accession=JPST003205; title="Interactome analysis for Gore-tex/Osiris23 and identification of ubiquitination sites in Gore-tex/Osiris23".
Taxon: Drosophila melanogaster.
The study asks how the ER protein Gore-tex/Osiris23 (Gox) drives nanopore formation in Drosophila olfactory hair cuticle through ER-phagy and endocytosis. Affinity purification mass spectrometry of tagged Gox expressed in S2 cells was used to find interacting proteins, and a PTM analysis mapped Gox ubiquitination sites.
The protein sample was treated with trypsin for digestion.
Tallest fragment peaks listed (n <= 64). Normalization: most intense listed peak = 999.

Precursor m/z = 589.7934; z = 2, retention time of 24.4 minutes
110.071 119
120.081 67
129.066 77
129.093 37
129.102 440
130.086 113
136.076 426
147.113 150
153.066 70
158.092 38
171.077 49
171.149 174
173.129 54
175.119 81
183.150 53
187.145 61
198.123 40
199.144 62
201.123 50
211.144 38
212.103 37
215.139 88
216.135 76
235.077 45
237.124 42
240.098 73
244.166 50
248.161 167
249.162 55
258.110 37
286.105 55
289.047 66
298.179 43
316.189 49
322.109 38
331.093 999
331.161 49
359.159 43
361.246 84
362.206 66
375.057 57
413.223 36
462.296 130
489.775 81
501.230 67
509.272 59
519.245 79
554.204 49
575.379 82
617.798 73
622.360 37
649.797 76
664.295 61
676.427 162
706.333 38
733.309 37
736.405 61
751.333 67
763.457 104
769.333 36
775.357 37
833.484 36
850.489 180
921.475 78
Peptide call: EQGQNIFSQK [high, 90%]
Error: -0.4 ppm; Backbone bonds with an ion: 6 of 9; Species: Drosophila melanogaster; Measured neutral mass: 1177.572 Da; Residues whose order the peaks leave open: E1-Q2, G3-Q4, S8-Q9
Assignments: 120.081 Imm-F, 129.102 y1-H2O, 130.086 y1-NH3, 147.113 y1, 240.098 b2-H2O, 258.110 b2, 362.206 y3, 509.272 y4, 622.360 y5, 736.405 y6, 921.475 y8